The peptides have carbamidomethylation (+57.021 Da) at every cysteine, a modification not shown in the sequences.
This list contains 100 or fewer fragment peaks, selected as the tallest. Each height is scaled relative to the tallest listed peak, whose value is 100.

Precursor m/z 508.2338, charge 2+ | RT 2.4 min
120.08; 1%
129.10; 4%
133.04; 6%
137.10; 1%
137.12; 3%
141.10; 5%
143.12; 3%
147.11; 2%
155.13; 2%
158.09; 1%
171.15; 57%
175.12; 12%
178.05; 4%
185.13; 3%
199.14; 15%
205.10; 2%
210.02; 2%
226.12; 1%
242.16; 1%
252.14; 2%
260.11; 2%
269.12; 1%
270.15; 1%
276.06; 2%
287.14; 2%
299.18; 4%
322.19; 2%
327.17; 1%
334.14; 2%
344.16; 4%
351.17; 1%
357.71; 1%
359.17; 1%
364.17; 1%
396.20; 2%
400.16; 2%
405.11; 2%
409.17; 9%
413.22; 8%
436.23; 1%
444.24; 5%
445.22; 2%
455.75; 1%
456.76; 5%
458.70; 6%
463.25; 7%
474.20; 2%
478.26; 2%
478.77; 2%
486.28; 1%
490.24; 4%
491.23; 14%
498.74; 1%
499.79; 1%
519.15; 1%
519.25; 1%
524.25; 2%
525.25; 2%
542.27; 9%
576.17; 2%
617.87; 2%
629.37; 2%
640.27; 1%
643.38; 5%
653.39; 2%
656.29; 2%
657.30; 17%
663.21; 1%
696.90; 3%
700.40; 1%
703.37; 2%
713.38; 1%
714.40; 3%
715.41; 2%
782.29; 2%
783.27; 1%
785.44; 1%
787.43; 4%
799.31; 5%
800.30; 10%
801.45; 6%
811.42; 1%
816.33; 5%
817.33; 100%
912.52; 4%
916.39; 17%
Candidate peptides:
1. VVCDENGSK(+8.01) | 99%
Chemical formula: C33[13C]6H66N10[15N]2O17S
Precursor error: -0.1 ppm
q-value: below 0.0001
Neutral mass: 1014.453 Da
Annotated peaks:
| m/z | ion |
|---|---|
| 133.04 | immonium C(cam) |
| 137.12 | y(1)-H2O |
| 155.13 | y(1) |
| 171.15 | a(2) |
| 199.14 | b(2) |
| 242.16 | y(2) |
| 260.11 | VC internal |
| 276.06 | CD internal |
| 299.18 | y(3) |
| 359.17 | b(3) |
| 396.20 | y(4)-NH3 |
| 400.16 | y(7)-H2O 2+ |
| 405.11 | CDE internal |
| 409.17 | y(7) 2+ |
| 413.22 | y(4) |
| 458.70 | y(8) 2+ |
| 474.20 | b(4) |
| 519.15 | CDEN internal |
| 524.25 | y(5)-H2O |
| 525.25 | y(5)-NH3 |
| 542.27 | y(5) |
| 640.27 | y(6)-NH3 |
| 657.30 | y(6) |
| 799.31 | y(7)-H2O |
| 800.30 | y(7)-NH3 |
| 817.33 | y(7) |
| 916.39 | y(8) |

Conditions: Taxon: Homo sapiens. Sample conditions: strain: PC-3; material: cells; extract: streptavidin pull-down of APEX-biotinylated proteins; silac mix: light empty-vector APEX control and heavy APEX-G3BP1. Peptides were generated by digestion with trypsin. MS instrument: Orbitrap Fusion Lumos | fragmentation: HCD.